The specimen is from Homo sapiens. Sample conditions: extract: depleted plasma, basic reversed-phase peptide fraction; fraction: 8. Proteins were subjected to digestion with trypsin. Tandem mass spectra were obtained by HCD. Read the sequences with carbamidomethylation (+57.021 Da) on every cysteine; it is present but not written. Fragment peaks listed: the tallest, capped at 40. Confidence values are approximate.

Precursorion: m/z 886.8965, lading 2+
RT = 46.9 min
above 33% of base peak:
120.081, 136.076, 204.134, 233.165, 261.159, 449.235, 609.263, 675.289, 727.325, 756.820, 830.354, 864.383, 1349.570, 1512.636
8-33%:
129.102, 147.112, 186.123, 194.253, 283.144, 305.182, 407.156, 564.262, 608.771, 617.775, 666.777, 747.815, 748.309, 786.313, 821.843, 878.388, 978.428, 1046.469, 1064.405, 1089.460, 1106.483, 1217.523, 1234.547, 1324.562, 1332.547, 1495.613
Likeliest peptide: IFYN[Deamidated]QQNHYDGSTGK [almost certain]
Chemical formula: C78H109N21O27; Calculated monoisotopic mass: 1771.7802 Da; Precursor mass error: -1.0 ppm; Share of listed intensity explained: 96%; From protein: Adiponectin (ADIPOQ, Q15848); Taxon: Homo sapiens; Stretches of unproven order: G11-S12
Ion assignments:
120.08 → imm. F
129.10 → y1-H2O
136.08 → imm. Y
147.11 → y1
186.12 → y2-H2O
204.13 → y2
233.17 → a2
261.16 → b2
305.18 → y3
407.16 → int YN[Deamidated]Q
449.24 → y5
564.26 → y6
608.77 → y11-H2O^2
609.26 → y11-NH3^2
617.78 → y11^2
666.78 → y12-NH3^2
675.29 → y12^2
727.33 → y7
747.82 → y13-H2O^2
748.31 → y13-NH3^2
756.82 → y13^2
821.84 → y14-NH3^2
830.35 → y14^2
864.38 → y8
878.39 → p-NH3^2
978.43 → y9
1046.47 → b8
1089.46 → y10-NH3
1106.48 → y10
1217.52 → y11-NH3
1234.55 → y11
1324.56 → b10
1332.55 → y12-NH3
1349.57 → y12
1495.61 → y13-NH3
1512.64 → y13